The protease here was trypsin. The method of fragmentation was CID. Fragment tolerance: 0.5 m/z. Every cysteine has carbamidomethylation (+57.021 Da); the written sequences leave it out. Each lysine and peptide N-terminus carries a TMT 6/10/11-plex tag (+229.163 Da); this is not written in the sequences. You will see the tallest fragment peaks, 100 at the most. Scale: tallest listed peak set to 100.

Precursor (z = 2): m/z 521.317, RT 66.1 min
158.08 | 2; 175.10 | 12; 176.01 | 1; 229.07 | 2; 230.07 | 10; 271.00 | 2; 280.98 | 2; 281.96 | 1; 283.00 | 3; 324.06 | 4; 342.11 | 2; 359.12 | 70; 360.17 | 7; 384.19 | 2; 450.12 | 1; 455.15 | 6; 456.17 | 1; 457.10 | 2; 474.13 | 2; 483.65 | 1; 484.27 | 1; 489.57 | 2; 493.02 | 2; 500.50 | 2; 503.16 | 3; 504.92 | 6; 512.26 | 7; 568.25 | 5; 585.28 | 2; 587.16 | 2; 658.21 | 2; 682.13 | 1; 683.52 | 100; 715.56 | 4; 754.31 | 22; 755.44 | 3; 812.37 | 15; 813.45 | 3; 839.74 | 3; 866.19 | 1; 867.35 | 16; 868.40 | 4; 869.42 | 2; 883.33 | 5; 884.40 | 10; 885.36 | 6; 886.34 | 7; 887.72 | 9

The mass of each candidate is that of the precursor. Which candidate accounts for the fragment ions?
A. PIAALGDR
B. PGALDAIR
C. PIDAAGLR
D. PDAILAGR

B, PGALDAIR. b and y ions matched in the spectrum: 3 for A, 12 for B, 4 for C and 3 for D.

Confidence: strong, 95%
Interpreted peaks: [(175.10, "y1"), (359.12, "y3"), (587.16, "y5"), (455.15, "b3"), (568.25, "b4"), (683.52, "b5"), (754.31, "b6"), (867.35, "b7"), (342.11, "y3-NH3"), (512.26, "p-H2O++"), (360.17, "y3 isotope"), (755.44, "b6 isotope"), (868.40, "b7 isotope")]